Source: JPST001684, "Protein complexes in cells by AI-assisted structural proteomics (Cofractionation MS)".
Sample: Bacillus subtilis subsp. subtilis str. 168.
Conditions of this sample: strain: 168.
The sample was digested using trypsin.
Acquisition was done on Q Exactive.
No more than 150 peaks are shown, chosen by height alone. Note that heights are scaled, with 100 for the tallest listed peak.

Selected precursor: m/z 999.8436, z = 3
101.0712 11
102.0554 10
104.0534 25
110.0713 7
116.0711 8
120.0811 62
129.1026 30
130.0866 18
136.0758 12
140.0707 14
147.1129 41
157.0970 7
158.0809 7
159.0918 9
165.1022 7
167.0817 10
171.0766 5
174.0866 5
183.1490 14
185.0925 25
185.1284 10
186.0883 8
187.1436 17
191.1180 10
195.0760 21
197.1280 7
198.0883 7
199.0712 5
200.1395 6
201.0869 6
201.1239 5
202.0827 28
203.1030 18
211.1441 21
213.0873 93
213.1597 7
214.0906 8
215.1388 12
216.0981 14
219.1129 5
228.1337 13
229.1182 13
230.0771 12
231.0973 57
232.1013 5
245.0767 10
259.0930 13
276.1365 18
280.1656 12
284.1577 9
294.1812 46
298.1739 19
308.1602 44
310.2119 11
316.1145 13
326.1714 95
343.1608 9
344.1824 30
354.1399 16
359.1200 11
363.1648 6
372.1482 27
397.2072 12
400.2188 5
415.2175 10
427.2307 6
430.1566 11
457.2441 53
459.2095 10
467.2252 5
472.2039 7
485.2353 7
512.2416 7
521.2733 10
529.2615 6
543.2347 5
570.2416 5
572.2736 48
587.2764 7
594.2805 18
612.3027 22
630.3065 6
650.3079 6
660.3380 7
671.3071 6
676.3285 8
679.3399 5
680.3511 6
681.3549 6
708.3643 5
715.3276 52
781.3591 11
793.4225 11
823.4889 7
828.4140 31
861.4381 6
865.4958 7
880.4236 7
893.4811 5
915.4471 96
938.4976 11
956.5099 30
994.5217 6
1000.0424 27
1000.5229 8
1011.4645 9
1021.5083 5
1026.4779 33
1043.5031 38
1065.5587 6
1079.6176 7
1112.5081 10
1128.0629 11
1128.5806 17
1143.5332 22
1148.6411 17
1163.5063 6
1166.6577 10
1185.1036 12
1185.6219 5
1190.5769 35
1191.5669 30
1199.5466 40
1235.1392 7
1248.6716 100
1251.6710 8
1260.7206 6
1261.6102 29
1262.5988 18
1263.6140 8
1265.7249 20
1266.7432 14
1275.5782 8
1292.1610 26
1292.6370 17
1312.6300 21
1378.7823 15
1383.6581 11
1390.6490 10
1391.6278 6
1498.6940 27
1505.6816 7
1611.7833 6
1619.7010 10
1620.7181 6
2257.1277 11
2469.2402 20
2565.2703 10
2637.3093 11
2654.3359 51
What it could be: {"ETIANTLGRPLVLNDEAFQSIE(me)DYFK": 0.90}
Modifications: methylation on E22 | Error: -1.4 ppm | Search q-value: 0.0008 | From protein: Putative competence-damage inducible protein (cinA, P46323) | Position in protein: 83-108 | Precursor neutral mass: 2996.509 Da | Order not fixed by the main ion series: E1-T2, G8-R9, P10-L11
Interpreted peaks: imm. Q (101.0712), a1 (102.0554), imm. F (120.0811), y1-H2O (129.1026), y1-NH3 (130.0866), imm. Y (136.0758), y1 (147.1129), internal PL-CO (183.1490), internal IA (185.1284), internal AN (186.0883), internal TI-CO (187.1436), internal AF-CO (191.1180), internal TI-H2O (197.1280), internal NT-H2O (198.0883), internal LN-CO (200.1395), internal EA (201.0869), internal SI (201.1239), internal ND-CO (202.0827), a2 (203.1030), internal PL (211.1441), b2-H2O (213.0873), internal LV (213.1597), b2-H2O iso1 (214.0906), internal TI (215.1388), internal NT (216.0981), internal AF (219.1129), internal LN (228.1337), internal ND (230.0771), b2 (231.0973), b2 iso1 (232.1013), internal DE (245.0767), internal E(me)D (259.0930), internal FQ (276.1365), y2 (294.1812), internal PLV (310.2119), internal DEA (316.1145), b3-H2O (326.1714), internal LND (343.1608), b3 (344.1824), internal NDE (359.1200), internal FQS (363.1648), b4-H2O (397.2072), internal TIAN (400.2188), b4 (415.2175), internal NDEA (430.1566), y3 (457.2441), internal SIE(me)D (459.2095), internal LNDE (472.2039), b5-NH3 (512.2416), b5 (529.2615), y4 (572.2736), y9-NH3++ (587.2764), b6-H2O (612.3027), b6 (630.3065), y5 (715.3276), y6 (828.4140), y7 (915.4471), b9-H2O (938.4976), b9 (956.5099), y17++ (1021.5083), y8-NH3 (1026.4779), y8 (1043.5031), y19++ (1128.0629), b11-H2O (1148.6411), b11 (1166.6577), y9 (1190.5769), y21++ (1235.1392), b12-NH3 (1248.6716), y10 (1261.6102), b12 (1265.7249), y22++ (1292.1610), b13 (1378.7823), y11 (1390.6490), y12 (1505.6816), y13 (1619.7010), y13 iso1 (1620.7181), y21 (2469.2402), y22-H2O (2565.2703), y23-NH3 (2637.3093), y23 (2654.3359)